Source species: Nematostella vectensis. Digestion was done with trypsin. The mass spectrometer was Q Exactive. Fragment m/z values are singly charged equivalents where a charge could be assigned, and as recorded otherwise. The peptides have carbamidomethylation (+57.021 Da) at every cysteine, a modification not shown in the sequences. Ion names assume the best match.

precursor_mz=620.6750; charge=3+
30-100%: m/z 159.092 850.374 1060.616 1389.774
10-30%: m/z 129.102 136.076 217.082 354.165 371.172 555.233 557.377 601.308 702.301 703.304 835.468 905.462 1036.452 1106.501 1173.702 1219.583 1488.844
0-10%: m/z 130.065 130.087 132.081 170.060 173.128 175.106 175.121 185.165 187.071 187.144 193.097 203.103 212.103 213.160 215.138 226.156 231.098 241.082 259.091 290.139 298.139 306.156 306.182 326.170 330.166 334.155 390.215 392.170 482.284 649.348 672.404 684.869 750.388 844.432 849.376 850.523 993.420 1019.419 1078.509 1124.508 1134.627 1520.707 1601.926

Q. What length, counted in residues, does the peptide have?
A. The peptide has 16 residues.

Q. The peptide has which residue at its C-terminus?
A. Residue: arginine (R).

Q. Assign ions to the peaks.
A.
175.121 → y1
557.377 → y5
672.404 → y6
835.468 → y7
482.284 → y8^2
1060.616 → y9
1173.702 → y10
1389.774 → y12
1488.844 → y13
1601.926 → y14
259.091 → b2
241.082 → b2-H2O
354.165 → b3-H2O
231.098 → a2
330.166 → internal SEI
136.076 → imm Y

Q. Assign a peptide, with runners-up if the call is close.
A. EELVSEIPKYDGLIVR
Confidence: 0.99

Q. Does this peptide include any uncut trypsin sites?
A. Yes; the enzyme missed 1, after K9.

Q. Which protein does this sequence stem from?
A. D-3-phosphoglycerate dehydrogenase (NEMVEDRAFT_v1g170150, A7SFV8), residues 39 to 54.